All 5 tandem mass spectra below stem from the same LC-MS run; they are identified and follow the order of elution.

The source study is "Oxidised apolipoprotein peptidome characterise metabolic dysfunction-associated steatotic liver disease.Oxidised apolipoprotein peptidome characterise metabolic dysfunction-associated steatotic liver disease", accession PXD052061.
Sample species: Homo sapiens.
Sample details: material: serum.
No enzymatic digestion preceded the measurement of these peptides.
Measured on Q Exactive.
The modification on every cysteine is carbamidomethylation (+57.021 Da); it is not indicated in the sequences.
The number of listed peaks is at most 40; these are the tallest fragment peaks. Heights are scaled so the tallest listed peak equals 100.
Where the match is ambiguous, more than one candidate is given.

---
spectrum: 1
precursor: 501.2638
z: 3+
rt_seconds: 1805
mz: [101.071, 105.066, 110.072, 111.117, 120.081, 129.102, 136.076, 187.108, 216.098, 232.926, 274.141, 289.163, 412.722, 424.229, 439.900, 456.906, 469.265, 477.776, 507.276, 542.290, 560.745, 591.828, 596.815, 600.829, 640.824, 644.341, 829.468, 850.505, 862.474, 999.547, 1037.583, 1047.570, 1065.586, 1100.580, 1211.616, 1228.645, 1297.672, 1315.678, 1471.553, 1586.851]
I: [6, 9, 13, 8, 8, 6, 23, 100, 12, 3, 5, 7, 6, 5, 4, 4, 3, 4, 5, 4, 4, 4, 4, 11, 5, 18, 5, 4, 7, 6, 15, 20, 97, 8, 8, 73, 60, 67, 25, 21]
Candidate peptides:
1. SQTHTIRIQYSPA, 99%
PTMs: none
Calculated mass: 1500.7685 Da
Precursor mass error: +0.7 ppm
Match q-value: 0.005
Taxon: Homo sapiens
Residues the ladder does not order: S1-Q2, T3-R7, P12-A13
Explained peaks: 101.071 -> immonium Q; 110.072 -> immonium H; 136.076 -> immonium Y; 187.108 -> y2; 216.098 -> b2; 274.141 -> y3; 412.722 -> b7^2+; 469.265 -> b8^2+; 1037.583 -> a9; 1047.570 -> b9-H2O; 1065.586 -> b9; 1211.616 -> b10-NH3; 1228.645 -> b10; 1297.672 -> b11-H2O; 1315.678 -> b11

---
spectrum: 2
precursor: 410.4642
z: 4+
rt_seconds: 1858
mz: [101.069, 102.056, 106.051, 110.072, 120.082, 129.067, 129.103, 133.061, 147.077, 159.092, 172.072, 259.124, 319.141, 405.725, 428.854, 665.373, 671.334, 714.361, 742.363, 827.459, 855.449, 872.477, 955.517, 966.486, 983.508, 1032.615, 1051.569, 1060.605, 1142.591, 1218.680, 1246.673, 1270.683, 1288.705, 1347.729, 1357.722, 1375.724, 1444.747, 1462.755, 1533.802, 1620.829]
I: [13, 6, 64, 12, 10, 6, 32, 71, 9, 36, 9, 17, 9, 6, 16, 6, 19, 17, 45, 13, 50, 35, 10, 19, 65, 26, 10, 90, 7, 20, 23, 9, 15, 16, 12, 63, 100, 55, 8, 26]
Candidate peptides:
1. SSKITHRIHWESAS, 90%
PTMs: none
Calculated mass: 1637.8274 Da
Precursor mass error: +0.2 ppm
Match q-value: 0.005
Taxon: Homo sapiens
Residues the ladder does not order: S1-R7, I8-H9
Explained peaks: 102.056 -> immonium E; 106.051 -> y1; 110.072 -> immonium H; 147.077 -> a2; 159.092 -> immonium W; 405.725 -> b7^2+; 1060.605 -> b9; 1218.680 -> a10; 1246.673 -> b10; 1347.729 -> a11; 1357.722 -> b11-H2O; 1375.724 -> b11; 1444.747 -> b12-H2O; 1462.755 -> b12; 1533.802 -> b13

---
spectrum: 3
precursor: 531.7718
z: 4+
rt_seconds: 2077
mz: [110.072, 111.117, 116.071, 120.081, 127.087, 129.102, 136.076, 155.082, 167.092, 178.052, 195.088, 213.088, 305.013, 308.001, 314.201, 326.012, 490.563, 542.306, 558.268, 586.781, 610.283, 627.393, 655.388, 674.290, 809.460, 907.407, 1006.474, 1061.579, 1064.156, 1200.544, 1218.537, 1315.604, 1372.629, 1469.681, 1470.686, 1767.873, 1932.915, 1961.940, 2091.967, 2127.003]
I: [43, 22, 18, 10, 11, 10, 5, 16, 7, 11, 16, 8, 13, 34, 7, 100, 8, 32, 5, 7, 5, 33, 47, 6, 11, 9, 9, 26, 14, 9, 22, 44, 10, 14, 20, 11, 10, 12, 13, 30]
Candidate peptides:
1. SRQLGLPGPPDVPDHAAYHP, 90%
PTMs: none
Calculated mass: 2123.0548 Da
Precursor mass error: +1.5 ppm
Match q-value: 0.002
Taxon: Homo sapiens
Residues the ladder does not order: S1-G5, P9-D11, P13-H15, A16-H19
Explained peaks: 110.072 -> immonium H; 116.071 -> y1; 136.076 -> immonium Y; 490.563 -> y14^3+; 542.306 -> b5; 558.268 -> y5; 627.393 -> a6; 655.388 -> b6; 809.460 -> b8; 907.407 -> y8; 1006.474 -> y9; 1200.544 -> y11-H2O; 1315.604 -> y12; 1372.629 -> y13; 1469.681 -> y14; 1470.686 -> y14 13C

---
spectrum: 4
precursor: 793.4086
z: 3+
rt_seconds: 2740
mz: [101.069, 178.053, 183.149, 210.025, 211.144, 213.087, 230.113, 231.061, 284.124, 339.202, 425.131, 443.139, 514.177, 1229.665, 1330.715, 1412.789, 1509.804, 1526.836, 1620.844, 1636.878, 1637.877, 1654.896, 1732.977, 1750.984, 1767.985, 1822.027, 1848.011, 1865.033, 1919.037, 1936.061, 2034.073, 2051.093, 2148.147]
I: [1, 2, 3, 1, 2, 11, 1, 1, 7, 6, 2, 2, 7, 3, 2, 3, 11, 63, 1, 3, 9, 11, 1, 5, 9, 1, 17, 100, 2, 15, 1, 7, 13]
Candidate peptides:
1. DDPDAPLQPVTPLQLFEGRRN, 90%
PTMs: none
Calculated mass: 2377.2026 Da
Precursor mass error: +0.6 ppm
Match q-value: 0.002
Residues the ladder does not order: P9-V10, P12-N21
Explained peaks: 101.069 -> immonium Q; 183.149 -> int. PL-CO; 211.144 -> int. PL; 213.087 -> int. DP; 231.061 -> b2; 284.124 -> int. PDA; 339.202 -> int. PLQ; 425.131 -> b4-H2O; 443.139 -> b4; 514.177 -> b5; 1229.665 -> y10; 1330.715 -> y11; 1509.804 -> y13-NH3; 1526.836 -> y13; 1636.878 -> y14-H2O; 1637.877 -> y14-NH3; 1654.896 -> y14; 1767.985 -> y15; 1848.011 -> y16-NH3; 1865.033 -> y16; 1919.037 -> y17-NH3; 1936.061 -> y17; 2034.073 -> y18-NH3; 2051.093 -> y18; 2148.147 -> y19

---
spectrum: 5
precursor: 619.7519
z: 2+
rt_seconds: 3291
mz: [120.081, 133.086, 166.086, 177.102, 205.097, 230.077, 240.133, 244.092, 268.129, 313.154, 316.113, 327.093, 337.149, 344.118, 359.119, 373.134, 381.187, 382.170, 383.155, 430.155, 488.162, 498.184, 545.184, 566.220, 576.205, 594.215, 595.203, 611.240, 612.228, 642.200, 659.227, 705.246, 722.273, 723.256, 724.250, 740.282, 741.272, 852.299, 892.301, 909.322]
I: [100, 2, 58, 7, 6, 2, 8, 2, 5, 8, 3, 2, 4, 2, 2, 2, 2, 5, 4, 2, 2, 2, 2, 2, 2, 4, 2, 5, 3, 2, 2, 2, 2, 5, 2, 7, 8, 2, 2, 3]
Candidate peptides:
1. [-17.0265]-QGVNDNEEGFF, 95%
PTMs: cyclisation to pyroglutamate on the N-terminus
Calculated mass: 1237.4887 Da
Precursor mass error: +0.4 ppm
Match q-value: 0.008
Taxon: Homo sapiens
Residues the ladder does not order: Q1-V3, D5-N6, E8-G9
Explained peaks: 120.081 -> immonium F; 166.086 -> y1; 177.102 -> int. GF-CO; 205.097 -> int. GF; 230.077 -> int. ND; 240.133 -> a3; 244.092 -> int. NE; 268.129 -> b3; 313.154 -> y2; 316.113 -> int. EEG; 344.118 -> int. NDN; 359.119 -> int. DNE; 373.134 -> int. NEE; 382.170 -> b4; 430.155 -> int. NEEG; 488.162 -> int. DNEE; 594.215 -> b6-NH3; 611.240 -> b6; 722.273 -> b7-H2O; 723.256 -> b7-NH3; 740.282 -> b7; 852.299 -> b8-NH3; 909.322 -> b9-NH3